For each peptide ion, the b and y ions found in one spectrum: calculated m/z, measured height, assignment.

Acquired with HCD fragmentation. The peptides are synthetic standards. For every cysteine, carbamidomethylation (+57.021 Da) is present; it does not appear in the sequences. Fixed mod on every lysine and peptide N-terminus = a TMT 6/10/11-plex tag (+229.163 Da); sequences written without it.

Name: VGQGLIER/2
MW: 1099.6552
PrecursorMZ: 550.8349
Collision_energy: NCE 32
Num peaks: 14
175.119 100 y1
304.162 4 y2
329.239 32 b1
386.260 7 b2
417.246 2 y3
514.319 12 b3
530.330 6 y4
571.340 35 b4
587.351 8 y5
684.424 72 b5
715.410 5 y6
772.431 59 y7
797.508 51 b6
926.551 66 b7

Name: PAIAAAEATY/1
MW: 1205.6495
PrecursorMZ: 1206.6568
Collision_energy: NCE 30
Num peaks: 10
283.129 1 y2
327.223 1 b1
398.260 87 b2
511.344 97 b3
582.381 100 b4
653.418 86 b5
724.456 57 b6
853.498 62 b7
924.535 31 b8
1025.583 12 b9

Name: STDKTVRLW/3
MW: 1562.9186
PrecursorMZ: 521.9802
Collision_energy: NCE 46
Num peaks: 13
205.097 23 y1
317.202 21 b1
318.181 11 y2
418.250 17 b2
445.771 61 b4++
474.282 39 y3
496.295 60 b5++
516.332 18 y6++
533.277 100 b3
545.829 30 b6++
573.351 13 y4
624.369 5 y8++
674.398 14 y5

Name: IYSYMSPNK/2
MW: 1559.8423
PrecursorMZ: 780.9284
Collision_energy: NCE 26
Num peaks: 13
343.254 100 b1
376.276 33 y1
506.318 67 b2
587.371 100 y3
593.350 33 b3
674.403 67 y4
756.413 33 b4
805.444 33 y5
887.453 67 b5
968.507 33 y6
974.485 67 b6
1055.539 67 y7
1218.603 100 y8

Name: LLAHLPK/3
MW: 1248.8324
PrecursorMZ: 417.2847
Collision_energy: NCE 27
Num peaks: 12
237.168 19 y2++
293.710 3 y3++
332.721 97 b4++
343.254 1 b1
376.276 9 y1
389.263 11 b5++
456.338 4 b2
473.328 100 y2
527.375 41 b3
586.413 4 y3
664.434 16 b4
777.518 1 b5